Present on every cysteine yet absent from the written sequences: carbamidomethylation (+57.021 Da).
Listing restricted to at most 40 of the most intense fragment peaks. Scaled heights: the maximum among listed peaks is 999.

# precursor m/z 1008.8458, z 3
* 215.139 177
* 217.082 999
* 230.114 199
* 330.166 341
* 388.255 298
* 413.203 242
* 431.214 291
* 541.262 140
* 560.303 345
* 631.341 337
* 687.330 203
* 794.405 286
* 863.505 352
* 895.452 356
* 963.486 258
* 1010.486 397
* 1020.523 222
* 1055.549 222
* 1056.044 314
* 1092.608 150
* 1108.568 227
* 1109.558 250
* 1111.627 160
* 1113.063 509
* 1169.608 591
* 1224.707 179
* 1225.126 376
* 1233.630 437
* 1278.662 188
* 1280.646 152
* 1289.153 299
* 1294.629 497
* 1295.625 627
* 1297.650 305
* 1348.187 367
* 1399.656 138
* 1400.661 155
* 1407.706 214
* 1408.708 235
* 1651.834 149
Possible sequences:
- SELTQQLNALFQDKLGEVN(deam)TYAGDLQK | 85%
- SELTQQLN(deam)ALFQDKLGEVNTYAGDLQK | 10%
The peaks do not settle the modification site.
Formula: C132H210N34O47
Share of listed intensity explained: 76%
Cleavages seen: 18 of 26
Protein: Apolipoprotein A-IV (APOA4, P06727)
Species: Homo sapiens
Observed mass: 3023.516 Da
Order not fixed by the main ion series: S1-E2, L10-Q12, D13-K14, G16-E17, G23-D24, L25-K27
Peak identities under the best match:
y3 388.26
y5 560.30
y6 631.34
y7 794.41
y8 895.45
y9 1010.49
y10 1109.56
y12 1295.63
y13 1408.71
y15 1651.83
y18(2+) 1020.52
y19(2+) 1056.04
y20(2+) 1113.06
y21(2+) 1169.61
y22(2+) 1233.63
y23(2+) 1297.65
y24(2+) 1348.19
b2 217.08
b3 330.17
b4 431.21
b6 687.33
y22-NH3(2+) 1225.13
y23-NH3(2+) 1289.15
b4-H2O 413.20
b5-H2O 541.26
internal LT 215.14
internal TQ 230.11

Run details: Source species: Homo sapiens. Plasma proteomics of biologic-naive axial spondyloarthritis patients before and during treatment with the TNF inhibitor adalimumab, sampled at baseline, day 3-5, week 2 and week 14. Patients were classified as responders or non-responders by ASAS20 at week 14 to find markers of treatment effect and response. Plasma depleted of six abundant proteins (Hu6 affinity cartridge), short SDS-PAGE migration, single band excised, trypsin digestion, label-free LC-MS/MS on Q Exactive HF. Sample conditions: material: depleted plasma; treatment: adalimumab; clinical group: axial spondyloarthritis, non-responder. The digesting enzyme was trypsin. These spectra were measured on Q Exactive HF.